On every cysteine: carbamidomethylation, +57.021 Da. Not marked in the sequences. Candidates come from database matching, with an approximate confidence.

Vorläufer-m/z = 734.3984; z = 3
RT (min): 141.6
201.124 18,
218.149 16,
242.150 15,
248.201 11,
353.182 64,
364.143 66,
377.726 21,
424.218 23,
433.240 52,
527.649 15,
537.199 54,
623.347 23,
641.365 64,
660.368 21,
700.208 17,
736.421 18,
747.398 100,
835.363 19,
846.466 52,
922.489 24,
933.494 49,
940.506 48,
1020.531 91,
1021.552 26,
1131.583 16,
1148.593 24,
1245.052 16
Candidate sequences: {"QQLASLIADLQSSVSNLSQAK": 0.99}
PTMs: none
Formula: C93H161N27O34
Error: +1.6 ppm
Share of listed intensity explained: 71%
Bonds covered: 10 of 20
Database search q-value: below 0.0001
From protein: Nuclear mitotic apparatus protein 1 (Numa1, E9Q7G0)
Location: 460-480
Species: Mus musculus
Stretches of unproven order: Q1-L6, I7-D9, N16-L17, S18-Q19, A20-K21
Assigned peaks: 201.12 -> y2-NH3, 218.15 -> y2, 242.15 -> internal-QL, 353.18 -> b3-NH3, 424.22 -> b4-NH3, 433.24 -> y4, 623.35 -> b6-H2O, 641.37 -> b6, 660.37 -> y6, 747.40 -> y7, 846.47 -> y8, 922.49 -> b9-H2O, 933.49 -> y9, 940.51 -> b9, 1020.53 -> y10, 1148.59 -> y11

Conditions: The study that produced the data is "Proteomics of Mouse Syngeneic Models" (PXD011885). organism=Mus musculus. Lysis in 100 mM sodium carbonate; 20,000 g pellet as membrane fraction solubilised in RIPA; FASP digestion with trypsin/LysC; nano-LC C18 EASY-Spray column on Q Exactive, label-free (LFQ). The proteins were cleaved with trypsin. The spectra come from Q Exactive, and fragmentation was by HCD.